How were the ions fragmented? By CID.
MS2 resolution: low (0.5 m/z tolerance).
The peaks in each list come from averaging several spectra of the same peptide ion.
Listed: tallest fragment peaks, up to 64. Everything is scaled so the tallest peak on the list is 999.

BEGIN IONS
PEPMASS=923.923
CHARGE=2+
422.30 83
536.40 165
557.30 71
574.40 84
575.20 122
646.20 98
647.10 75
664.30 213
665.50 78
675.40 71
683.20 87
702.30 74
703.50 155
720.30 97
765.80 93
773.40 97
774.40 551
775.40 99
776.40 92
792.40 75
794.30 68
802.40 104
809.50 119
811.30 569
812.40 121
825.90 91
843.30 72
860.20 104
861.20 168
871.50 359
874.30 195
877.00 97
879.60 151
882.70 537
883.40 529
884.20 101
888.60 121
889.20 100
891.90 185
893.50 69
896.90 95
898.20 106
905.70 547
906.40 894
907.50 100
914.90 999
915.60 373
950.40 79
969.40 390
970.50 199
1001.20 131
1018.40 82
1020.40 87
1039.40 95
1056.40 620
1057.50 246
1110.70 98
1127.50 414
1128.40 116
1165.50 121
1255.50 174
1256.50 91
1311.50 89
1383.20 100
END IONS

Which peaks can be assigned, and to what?
422.30: y(3) +M(ox)QK; 664.30: y(5) +QN; 811.30: y(6) +F; 969.40: y(8) +SA; 1056.40: y(9) +S; 1127.50: y(10) +A; 1255.50: y(11) +Q; 765.80: y(13)++ +FQ; 809.50: y(14)++ +S; 720.30: b(6); 1311.50: b(12); 646.20: y(5)-H2O; 794.30: y(6)-NH3; 1039.40: y(9)-NH3; 575.20: b(5)-NH3; 702.30: b(6)-H2O; 773.40: b(7)-H2O; 774.40: b(7)-NH3; 1018.40: b(10)-H2O; 1165.50: b(11)-H2O; 914.90: precursor-H2O++; 775.40: b(7)-NH3 iso1; 812.40: y(6) iso1; 970.50: y(8) iso1; 1057.50: y(9) iso1; 1128.40: y(10) iso1; 1256.50: y(11) iso1

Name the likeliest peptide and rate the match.
QTSFQQASSAFQNM(ox)QK, 0.99

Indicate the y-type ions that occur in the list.
y3, y5, y6, y8, y9, y10, y11, y13 and y14.

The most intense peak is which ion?
The peak at m/z 914.90 is assigned to precursor-H2O++, which represents the whole peptide after loss of water.